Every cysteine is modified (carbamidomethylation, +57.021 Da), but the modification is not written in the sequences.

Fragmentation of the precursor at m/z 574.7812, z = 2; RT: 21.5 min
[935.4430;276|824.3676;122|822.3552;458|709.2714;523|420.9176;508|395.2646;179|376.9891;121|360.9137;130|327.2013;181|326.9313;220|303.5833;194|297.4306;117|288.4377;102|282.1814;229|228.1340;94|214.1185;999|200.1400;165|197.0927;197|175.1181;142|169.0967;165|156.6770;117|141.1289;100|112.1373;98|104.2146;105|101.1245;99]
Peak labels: y1 +R at 175.1181, y5 at 709.2714, y6 +I at 822.3552, y7 +I at 935.4430, b2 +VN at 214.1185, b3 +I at 327.2013, b2-NH3 at 197.0927, internal NI-CO at 200.1400, internal NI at 228.1340
Proposed sequence: VNIINEMCR (very strong, 99%)
Modified residues: only the fixed ones | Theoretical neutral mass: 1147.5478 Da | Error: +0.0 ppm | Share of listed intensity explained: 54% | Bonds covered: 4 of 8 | Protein match: Small GTP-binding protein domain (H312_01419, A0A059F213) | Protein positions: 140-148 | Precursor neutral mass: 1147.548 Da | Order not fixed by the main ion series: V1-N2, N5-C8

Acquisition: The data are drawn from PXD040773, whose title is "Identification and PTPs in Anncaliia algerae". Species: Anncaliia algerae. The sample: material: purified polar tubes from germinated spores; extract: sequential extract: 2.5% SDS, then 2.5% SDS with 100 mM DTT. Digestion was done with trypsin. Measured on Q Exactive HF (HCD).